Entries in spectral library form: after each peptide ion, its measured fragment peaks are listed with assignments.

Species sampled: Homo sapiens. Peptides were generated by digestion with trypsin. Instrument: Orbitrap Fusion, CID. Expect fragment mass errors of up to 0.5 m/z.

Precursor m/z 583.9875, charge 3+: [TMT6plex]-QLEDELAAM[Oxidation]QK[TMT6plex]
picco 230.2 int. 45
picco 276.5 int. 27
picco 326.4 int. 100 (y3++)
picco 361.9 int. 111 (y4++)
picco 376.3 int. 214 (y1)
picco 377.4 int. 66 (y1 isotope)
picco 397.3 int. 114 (y5++)
picco 424.5 int. 51
picco 479.6 int. 161 (b6++)
picco 481.7 int. 31
picco 487.4 int. 32
picco 489.4 int. 81
picco 490.4 int. 34
picco 496.8 int. 36
picco 504.4 int. 222 (y2)
picco 505.5 int. 59 (y2 isotope)
picco 506.4 int. 37
picco 512.4 int. 43
picco 514.2 int. 29
picco 515.2 int. 332 (b7++)
picco 526.3 int. 50
picco 527.8 int. 36
picco 530.7 int. 56
picco 541.5 int. 42
picco 546.2 int. 32
picco 549.0 int. 39
picco 550.7 int. 305 (b8++)
picco 553.2 int. 118
picco 556.7 int. 60
picco 557.6 int. 65
picco 558.6 int. 64
picco 563.0 int. 475
picco 566.1 int. 62
picco 566.8 int. 41
picco 568.6 int. 999
picco 571.0 int. 36
picco 572.1 int. 75
picco 572.8 int. 47
picco 573.4 int. 35
picco 575.2 int. 106
picco 576.0 int. 84
picco 578.1 int. 46
picco 624.2 int. 189 (b9++)
picco 634.4 int. 42
picco 651.3 int. 113 (y3)
picco 652.6 int. 68
picco 678.3 int. 61
picco 679.4 int. 48
picco 688.2 int. 85 (b10++ or y10-H2O++)
picco 705.3 int. 32 (y4-NH3)
picco 722.3 int. 72 (y4)
picco 726.4 int. 28
picco 760.8 int. 41
picco 796.5 int. 84
picco 798.1 int. 48
picco 825.5 int. 27
picco 844.3 int. 47 (b5)
picco 957.2 int. 63
picco 958.5 int. 37
picco 1010.4 int. 28
picco 1028.3 int. 83 (b7)
picco 1029.5 int. 62 (b7 isotope)
picco 1099.3 int. 52
picco 1100.3 int. 32
Conf.: 0.99

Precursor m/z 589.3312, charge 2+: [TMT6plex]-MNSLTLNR
picco 175.2 int. 15
picco 230.3 int. 55
picco 272.2 int. 17
picco 343.3 int. 23
picco 361.3 int. 22 (b1)
picco 376.2 int. 32
picco 385.0 int. 18
picco 433.2 int. 37
picco 433.9 int. 55
picco 456.4 int. 23
picco 475.3 int. 33 (b2)
picco 477.0 int. 14
picco 497.8 int. 16
picco 498.5 int. 13
picco 503.4 int. 16
picco 514.9 int. 24
picco 522.9 int. 14
picco 532.8 int. 14
picco 544.5 int. 16
picco 547.5 int. 17
picco 548.3 int. 15
picco 553.5 int. 18
picco 554.6 int. 13
picco 556.0 int. 14
picco 557.8 int. 719
picco 559.0 int. 35
picco 562.1 int. 77 (b3)
picco 563.6 int. 18
picco 566.9 int. 16
picco 567.9 int. 999
picco 570.4 int. 14
picco 571.5 int. 47
picco 572.5 int. 30
picco 573.5 int. 22
picco 574.6 int. 51
picco 577.6 int. 67
picco 580.8 int. 289
picco 583.0 int. 18
picco 602.5 int. 13
picco 604.2 int. 16
picco 659.0 int. 31
picco 673.1 int. 22
picco 675.5 int. 55 (b4)
picco 703.4 int. 22 (y6)
picco 717.6 int. 17
picco 732.4 int. 15
picco 746.7 int. 17
picco 758.2 int. 26 (b5-H2O)
picco 772.4 int. 50
picco 776.3 int. 75 (b5)
picco 777.3 int. 13 (b5 isotope)
picco 804.7 int. 58
picco 806.0 int. 14
picco 817.4 int. 59 (y7)
picco 871.3 int. 20
picco 889.4 int. 44 (b6)
picco 948.6 int. 37
picco 1003.2 int. 55
picco 1004.2 int. 24
picco 1019.3 int. 50
picco 1020.2 int. 73
picco 1021.3 int. 60
picco 1022.2 int. 61
picco 1023.5 int. 66
Conf.: 0.99

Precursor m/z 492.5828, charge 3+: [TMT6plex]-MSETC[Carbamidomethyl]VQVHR
picco 175.3 int. 95 (y1)
picco 228.2 int. 34
picco 261.3 int. 60
picco 261.9 int. 79
picco 270.3 int. 60 (y4++)
picco 294.3 int. 37
picco 312.3 int. 265 (y2)
picco 316.8 int. 57
picco 319.9 int. 119 (y5++)
picco 321.9 int. 30
picco 325.9 int. 38
picco 330.9 int. 272
picco 339.3 int. 171
picco 340.0 int. 113 (b4++)
picco 348.4 int. 44
picco 361.6 int. 53
picco 365.3 int. 421
picco 374.4 int. 32
picco 391.4 int. 51
picco 396.8 int. 36
picco 400.0 int. 188 (y6++)
picco 411.2 int. 824 (y3)
picco 412.4 int. 56 (y3 isotope)
picco 419.9 int. 53 (b5++)
picco 423.9 int. 234
picco 441.8 int. 45
picco 448.3 int. 50 (b2)
picco 450.5 int. 266 (y7++)
picco 462.4 int. 53
picco 466.4 int. 31
picco 469.4 int. 123 (b6++)
picco 471.4 int. 39
picco 474.9 int. 31
picco 478.6 int. 36
picco 481.0 int. 114
picco 486.8 int. 154 (precursor-H2O+++)
picco 521.3 int. 59 (y4-H2O)
picco 522.3 int. 149 (y4-NH3)
picco 533.5 int. 38 (b7++)
picco 539.3 int. 999 (y4)
picco 540.3 int. 184 (y4 isotope)
picco 577.3 int. 415 (b3)
picco 578.3 int. 66 (b3 isotope)
picco 582.9 int. 66 (b8++)
picco 621.4 int. 39 (y5-NH3)
picco 637.4 int. 54
picco 638.4 int. 410 (y5)
picco 639.5 int. 71 (y5 isotope)
picco 642.7 int. 46
picco 651.5 int. 315 (b9++)
picco 659.3 int. 60
picco 660.6 int. 274
picco 678.5 int. 327 (b4)
picco 747.3 int. 268
picco 748.4 int. 54
picco 798.7 int. 122 (y6)
picco 820.6 int. 46
picco 837.5 int. 34
picco 838.3 int. 390 (b5)
picco 839.3 int. 118 (b5 isotope)
picco 937.2 int. 106 (b6)
picco 938.3 int. 35 (b6 isotope)
picco 1065.2 int. 49
picco 1164.3 int. 50
Conf.: 0.99